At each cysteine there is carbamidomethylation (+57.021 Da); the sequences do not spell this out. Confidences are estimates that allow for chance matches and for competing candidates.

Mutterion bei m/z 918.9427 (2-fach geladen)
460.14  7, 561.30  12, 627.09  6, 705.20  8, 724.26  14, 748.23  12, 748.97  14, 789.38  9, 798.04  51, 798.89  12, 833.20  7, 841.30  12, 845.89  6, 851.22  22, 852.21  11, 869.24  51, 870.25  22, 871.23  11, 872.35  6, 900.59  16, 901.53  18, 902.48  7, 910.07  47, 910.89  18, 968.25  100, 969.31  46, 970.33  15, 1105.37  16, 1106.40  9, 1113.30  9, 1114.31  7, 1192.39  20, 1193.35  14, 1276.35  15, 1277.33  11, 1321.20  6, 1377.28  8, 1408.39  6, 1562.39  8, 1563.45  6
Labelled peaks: {"y4": 460.14, "y5": 561.30, "y6": 724.26, "y8": 968.25, "y9": 1105.37, "y10": 1192.39, "y12": 1408.39, "y12 2+": 705.20, "y13 2+": 748.23, "y14 2+": 798.04, "b8": 869.24, "b10": 1113.30, "b11": 1276.35, "b12": 1377.28, "b14": 1562.39, "b15 2+": 845.89, "b6-H2O": 627.09, "b8-H2O": 851.22, "a8": 841.30, "parent-H2O 2+": 910.07, "b8-H2O 13C": 852.21, "b8 13C": 870.25, "y8 13C": 969.31, "y9 13C": 1106.40, "b10 13C": 1114.31, "y10 13C": 1193.35, "b11 13C": 1277.33, "b14 13C": 1563.45}
Assignment: IEVSSESHPFYTGQQK
Reliability: 99%
PTMs: none
Elemental formula: C81H121N21O28
Calculated mass: 1835.8690 Da
Intensity explained: 80%
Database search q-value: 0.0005
Source protein: Large ribosomal subunit protein bL31B (rpmE2, B2U9R5)
Location: 47-62
Measured neutral mass: 1835.871 Da

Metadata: The peptides come from proteins digested with trypsin. Which instrument? LTQ Orbitrap. Fragment tolerance: 0.5 m/z.